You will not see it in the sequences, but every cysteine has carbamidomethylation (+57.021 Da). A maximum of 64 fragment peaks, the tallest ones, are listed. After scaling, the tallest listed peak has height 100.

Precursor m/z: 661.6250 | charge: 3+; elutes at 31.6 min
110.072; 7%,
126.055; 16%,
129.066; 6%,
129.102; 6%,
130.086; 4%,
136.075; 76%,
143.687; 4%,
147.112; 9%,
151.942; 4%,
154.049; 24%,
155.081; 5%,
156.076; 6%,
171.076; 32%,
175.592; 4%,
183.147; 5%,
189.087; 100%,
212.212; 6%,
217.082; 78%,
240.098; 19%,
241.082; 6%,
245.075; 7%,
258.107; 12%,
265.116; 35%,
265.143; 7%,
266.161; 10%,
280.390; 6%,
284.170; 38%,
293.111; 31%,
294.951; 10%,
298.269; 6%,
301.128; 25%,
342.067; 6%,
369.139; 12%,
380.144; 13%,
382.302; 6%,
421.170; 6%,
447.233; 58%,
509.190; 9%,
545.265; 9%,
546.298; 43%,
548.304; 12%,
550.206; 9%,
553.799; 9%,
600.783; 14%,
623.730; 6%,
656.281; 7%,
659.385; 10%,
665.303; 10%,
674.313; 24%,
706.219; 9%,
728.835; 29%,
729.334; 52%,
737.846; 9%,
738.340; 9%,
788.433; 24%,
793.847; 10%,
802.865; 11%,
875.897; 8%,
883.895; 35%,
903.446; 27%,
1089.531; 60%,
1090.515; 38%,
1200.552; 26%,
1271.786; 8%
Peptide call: SEYEQEQGEDELVYHK
Assignment confidence: 0.99
Close rivals: none close
Elemental formula: C85H123N21O34
Calculated monoisotopic mass: 1981.8541 Da
Explained intensity: 74%
From protein: RNA-binding protein 33 (RBM33, Q96EV2)
Species: Homo sapiens
Precursor neutral mass: 1981.853 Da
Stretches of unproven order: S1-E2, Q5-Q7, G8-E9
Peak identities:
110.072; 7% immonium H,
126.055; 16% ?,
129.066; 6% ?,
129.102; 6% y1-H2O,
130.086; 4% y1-NH3,
136.075; 76% immonium Y,
143.687; 4% ?,
147.112; 9% y1,
151.942; 4% ?,
154.049; 24% ?,
155.081; 5% ?,
156.076; 6% ?,
171.076; 32% ?,
175.592; 4% ?,
183.147; 5% ?,
189.087; 100% a2,
212.212; 6% ?,
217.082; 78% b2,
240.098; 19% internal EQ-H2O,
241.082; 6% ?,
245.075; 7% internal ED,
258.107; 12% internal EQ,
265.116; 35% internal EY-CO,
265.143; 7% y4-NH3 2+,
266.161; 10% y2-H2O,
280.390; 6% ?,
284.170; 38% y2,
293.111; 31% internal EY,
294.951; 10% ?,
298.269; 6% ?,
301.128; 25% internal YH,
342.067; 6% ?,
369.139; 12% ?,
380.144; 13% b3,
382.302; 6% ?,
421.170; 6% internal YEQ,
447.233; 58% y3,
509.190; 9% b4,
545.265; 9% y9 2+,
546.298; 43% y4,
548.304; 12% ?,
550.206; 9% ?,
553.799; 9% ?,
600.783; 14% y10-NH3 2+,
623.730; 6% ?,
656.281; 7% ?,
659.385; 10% y5,
665.303; 10% y11-NH3 2+,
674.313; 24% ?,
706.219; 9% ?,
728.835; 29% y12-H2O 2+,
729.334; 52% y12-NH3 2+,
737.846; 9% y12 2+,
738.340; 9% ?,
788.433; 24% y6,
793.847; 10% y13-NH3 2+,
802.865; 11% ?,
875.897; 8% ?,
883.895; 35% y14 2+,
903.446; 27% y7,
1089.531; 60% y9,
1090.515; 38% ?,
1200.552; 26% y10-NH3,
1271.786; 8% ?

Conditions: The biological source of the sample is Homo sapiens. Fragmentation method: HCD.